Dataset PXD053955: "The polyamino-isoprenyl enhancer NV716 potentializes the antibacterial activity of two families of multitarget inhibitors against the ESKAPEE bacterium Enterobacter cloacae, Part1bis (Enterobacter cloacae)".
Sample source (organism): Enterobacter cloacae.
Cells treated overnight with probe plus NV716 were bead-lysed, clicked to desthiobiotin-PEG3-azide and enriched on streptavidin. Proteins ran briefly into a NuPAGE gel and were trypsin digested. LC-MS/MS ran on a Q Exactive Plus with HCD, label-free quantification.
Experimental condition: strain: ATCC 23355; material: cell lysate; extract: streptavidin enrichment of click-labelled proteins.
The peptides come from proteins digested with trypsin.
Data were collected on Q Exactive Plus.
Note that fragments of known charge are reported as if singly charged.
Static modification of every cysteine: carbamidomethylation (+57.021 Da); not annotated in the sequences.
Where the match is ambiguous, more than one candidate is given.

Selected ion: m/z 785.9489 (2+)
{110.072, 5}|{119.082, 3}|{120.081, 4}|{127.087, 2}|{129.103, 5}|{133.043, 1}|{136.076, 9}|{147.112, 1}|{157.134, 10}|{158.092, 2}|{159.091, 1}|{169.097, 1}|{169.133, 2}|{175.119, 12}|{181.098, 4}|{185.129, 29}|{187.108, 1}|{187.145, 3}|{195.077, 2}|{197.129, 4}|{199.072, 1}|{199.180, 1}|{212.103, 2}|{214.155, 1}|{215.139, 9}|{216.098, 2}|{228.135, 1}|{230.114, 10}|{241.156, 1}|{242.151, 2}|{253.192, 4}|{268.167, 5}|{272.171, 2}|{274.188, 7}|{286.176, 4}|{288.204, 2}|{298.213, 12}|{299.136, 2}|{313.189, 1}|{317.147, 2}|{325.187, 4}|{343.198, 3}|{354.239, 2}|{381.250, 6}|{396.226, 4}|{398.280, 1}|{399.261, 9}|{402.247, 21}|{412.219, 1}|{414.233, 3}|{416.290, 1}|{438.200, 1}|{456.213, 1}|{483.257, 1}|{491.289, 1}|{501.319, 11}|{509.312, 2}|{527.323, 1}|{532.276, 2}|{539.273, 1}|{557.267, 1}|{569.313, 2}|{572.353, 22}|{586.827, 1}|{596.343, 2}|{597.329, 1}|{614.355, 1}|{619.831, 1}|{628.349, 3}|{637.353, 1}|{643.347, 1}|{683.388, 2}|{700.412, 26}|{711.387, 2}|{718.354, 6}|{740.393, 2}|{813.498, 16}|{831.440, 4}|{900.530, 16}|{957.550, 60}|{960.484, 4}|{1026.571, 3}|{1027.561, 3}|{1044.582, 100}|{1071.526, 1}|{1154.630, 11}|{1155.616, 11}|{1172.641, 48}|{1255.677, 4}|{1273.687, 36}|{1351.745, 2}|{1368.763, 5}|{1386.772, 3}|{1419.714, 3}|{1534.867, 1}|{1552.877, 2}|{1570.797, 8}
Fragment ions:
157.134	a2
158.092	y1-NH3
175.119	y1
185.129	b2
187.145	internal-LT-CO
197.129	internal-LT-H2O
212.103	internal-TQ-H2O
214.155	internal-LQ-CO
215.139	internal-LT
216.098	internal-QS
228.135	internal-VQ
230.114	internal-TQ
242.151	internal-LQ
268.167	internal-ALT-H2O
274.188	y2
286.176	internal-ALT
298.213	b3
299.136	internal-TQS-H2O
313.189	internal-LQA
317.147	internal-TQS
325.187	internal-LTQ-H2O
343.198	internal-LTQ
381.250	b4-H2O
399.261	b4
402.247	y3
414.233	internal-ALTQ
501.319	y4
509.312	b5-H2O
527.323	b5
572.353	y5
586.827	y11^2+
596.343	b6-H2O
597.329	b6-NH3
614.355	b6
628.349	y12-H2O^2+
637.353	y12^2+
683.388	y6-NH3
700.412	y6
740.393	b8-H2O
813.498	y7
900.530	y8
957.550	y9
1026.571	y10-H2O
1027.561	y10-NH3
1044.582	y10
1154.630	y11-H2O
1155.616	y11-NH3
1172.641	y11
1255.677	y12-H2O
1273.687	y12
1368.763	y13-H2O
1386.772	y13
Candidates, best first: {"LALTQSGSLQAVQVR": "99%"}
Formula: C67H119N21O22
Calculated monoisotopic mass: 1569.8839 Da
Intensity explained: 84%
Cleavages seen: 13 of 14
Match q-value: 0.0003
Stretches of unproven order: L1-A2